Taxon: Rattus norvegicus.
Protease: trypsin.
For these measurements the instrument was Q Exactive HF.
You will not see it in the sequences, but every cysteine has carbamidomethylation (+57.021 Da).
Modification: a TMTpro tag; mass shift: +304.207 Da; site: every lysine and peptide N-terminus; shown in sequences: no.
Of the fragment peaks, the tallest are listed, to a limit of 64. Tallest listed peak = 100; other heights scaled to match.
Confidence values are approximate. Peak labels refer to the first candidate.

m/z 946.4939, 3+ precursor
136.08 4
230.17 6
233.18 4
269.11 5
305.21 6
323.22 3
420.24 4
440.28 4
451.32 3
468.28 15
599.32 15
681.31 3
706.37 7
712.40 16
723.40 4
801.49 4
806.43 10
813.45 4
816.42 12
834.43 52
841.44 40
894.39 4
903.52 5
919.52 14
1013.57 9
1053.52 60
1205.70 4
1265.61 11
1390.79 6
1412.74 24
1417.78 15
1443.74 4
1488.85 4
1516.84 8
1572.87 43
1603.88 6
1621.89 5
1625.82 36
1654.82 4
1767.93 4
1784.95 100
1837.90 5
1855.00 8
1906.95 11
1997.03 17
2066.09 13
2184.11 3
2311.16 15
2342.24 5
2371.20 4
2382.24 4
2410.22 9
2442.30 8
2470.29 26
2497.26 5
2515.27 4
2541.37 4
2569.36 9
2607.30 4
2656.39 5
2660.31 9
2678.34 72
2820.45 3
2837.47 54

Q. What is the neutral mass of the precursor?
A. M = (m/z − 1.00728) × 3 = 2836.460 Da.

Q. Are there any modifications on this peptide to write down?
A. No reportable modification.

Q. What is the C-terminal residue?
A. Tyrosine (Y).

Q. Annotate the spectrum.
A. [(269.11, "y2 +SY"), (1572.87, "y10"), (1784.95, "y12 +PD"), (1997.03, "y14 +PD"), (468.28, "b1 +Y"), (599.32, "b2 +M"), (712.40, "b3 +L"), (841.44, "b4 +E"), (1053.52, "b6 +PD"), (1265.61, "b8 +PD"), (2066.09, "b12"), (2342.24, "b14 +IY"), (2470.29, "b15 +Q"), (2569.36, "b16 +V"), (2656.39, "b17 +S"), (1767.93, "y12-NH3"), (440.28, "a1"), (813.45, "a4"), (2442.30, "a15"), (2541.37, "a16"), (2837.47, "parent"), (801.49, "int PDKR"), (1013.57, "int PDPDKR"), (136.08, "imm. Y"), (305.21, "tag ion")]

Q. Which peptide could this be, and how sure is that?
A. YMLEPDPDKRPDIYQVSY (99%)